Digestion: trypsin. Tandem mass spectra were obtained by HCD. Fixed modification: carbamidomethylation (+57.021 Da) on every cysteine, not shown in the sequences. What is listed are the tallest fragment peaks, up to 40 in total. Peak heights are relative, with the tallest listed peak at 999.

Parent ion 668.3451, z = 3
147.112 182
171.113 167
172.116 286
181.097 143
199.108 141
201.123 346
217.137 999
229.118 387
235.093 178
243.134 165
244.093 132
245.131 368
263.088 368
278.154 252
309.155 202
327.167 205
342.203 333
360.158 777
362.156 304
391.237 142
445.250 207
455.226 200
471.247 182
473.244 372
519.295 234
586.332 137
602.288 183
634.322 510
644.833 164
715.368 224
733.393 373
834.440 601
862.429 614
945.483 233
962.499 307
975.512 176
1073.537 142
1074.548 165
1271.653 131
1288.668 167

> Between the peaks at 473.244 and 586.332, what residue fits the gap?
The gap amounts to 113.088; the matching residue is leucine or isoleucine (L/I) at residue mass 113.084.

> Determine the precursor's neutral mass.
M = (m/z − 1.00728) × 3 = 2002.013 Da.

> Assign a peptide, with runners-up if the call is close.
#1 MLDILEPTQQTVDQLMK | 99%

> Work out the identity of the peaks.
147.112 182 y1+
171.113 167 int. PT-CO
172.116 286 unknown
181.097 143 int. PT-H2O
199.108 141 int. PT
201.123 346 int. TV
217.137 999 a2+
229.118 387 int. LD
235.093 178 unknown
243.134 165 int. LE
244.093 132 int. DQ
245.131 368 b2+
263.088 368 unknown
278.154 252 y2+
309.155 202 y5-NH3++
327.167 205 int. PTQ
342.203 333 int. LDI
360.158 777 b3+
362.156 304 unknown
391.237 142 y3+
445.250 207 a4+
455.226 200 b4-H2O+
471.247 182 int. DILE
473.244 372 b4+
519.295 234 y4+
586.332 137 b5+
602.288 183 unknown
634.322 510 y5+
644.833 164 y11++
715.368 224 b6+
733.393 373 y6+
834.440 601 y7+
862.429 614 unknown
945.483 233 y8-NH3+
962.499 307 y8+
975.512 176 unknown
1073.537 142 y9-NH3+
1074.548 165 y9-NH3+ isotope
1271.653 131 unknown
1288.668 167 y11+

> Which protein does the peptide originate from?
Small ribosomal subunit protein uS10 (rpsJ, Q6MJ14, Bdellovibrio bacteriovorus), residues 73 to 89.

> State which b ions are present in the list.
b2, b3, b4, b5 and b6.